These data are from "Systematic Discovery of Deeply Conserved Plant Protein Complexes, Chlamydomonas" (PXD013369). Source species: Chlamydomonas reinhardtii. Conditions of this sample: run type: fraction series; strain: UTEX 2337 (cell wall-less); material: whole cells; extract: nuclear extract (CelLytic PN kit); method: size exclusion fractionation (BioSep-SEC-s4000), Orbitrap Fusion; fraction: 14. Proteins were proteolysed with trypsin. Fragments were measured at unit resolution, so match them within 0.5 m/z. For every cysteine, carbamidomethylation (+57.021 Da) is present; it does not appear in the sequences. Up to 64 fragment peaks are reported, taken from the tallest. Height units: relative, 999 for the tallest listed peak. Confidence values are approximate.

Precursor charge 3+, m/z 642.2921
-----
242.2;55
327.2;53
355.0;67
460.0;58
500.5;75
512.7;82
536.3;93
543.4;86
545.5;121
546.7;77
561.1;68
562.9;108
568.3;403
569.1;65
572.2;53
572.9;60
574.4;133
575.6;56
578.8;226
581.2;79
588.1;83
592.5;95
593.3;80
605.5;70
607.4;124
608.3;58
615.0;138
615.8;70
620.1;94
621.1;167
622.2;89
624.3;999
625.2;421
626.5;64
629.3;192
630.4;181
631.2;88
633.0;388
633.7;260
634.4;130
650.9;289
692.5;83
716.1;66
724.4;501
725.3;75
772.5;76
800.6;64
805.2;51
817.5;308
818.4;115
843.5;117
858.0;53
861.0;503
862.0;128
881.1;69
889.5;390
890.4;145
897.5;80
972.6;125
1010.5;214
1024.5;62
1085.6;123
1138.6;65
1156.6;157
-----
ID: FGSWM(+15.99)GGDRDGNPNVTAK
Match probability: 0.99
Molecular formula: C81H121N25O28S | Calculated mass: 1923.8534 Da | Mass error: +0.6 ppm | Share of listed intensity explained: 32% | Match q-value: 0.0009
Ion assignments: 629.3 -> y6; 800.6 -> y8; 536.3 -> y10++; 650.9 -> y13++; 724.4 -> y14++; 817.5 -> y15++; 545.5 -> y15+++; 861.0 -> y16++; 574.4 -> y16+++; 889.5 -> y17++; 1010.5 -> b9; 897.5 -> y9-H2O; 607.4 -> b5-H2O; 608.3 -> b5-H2O iso1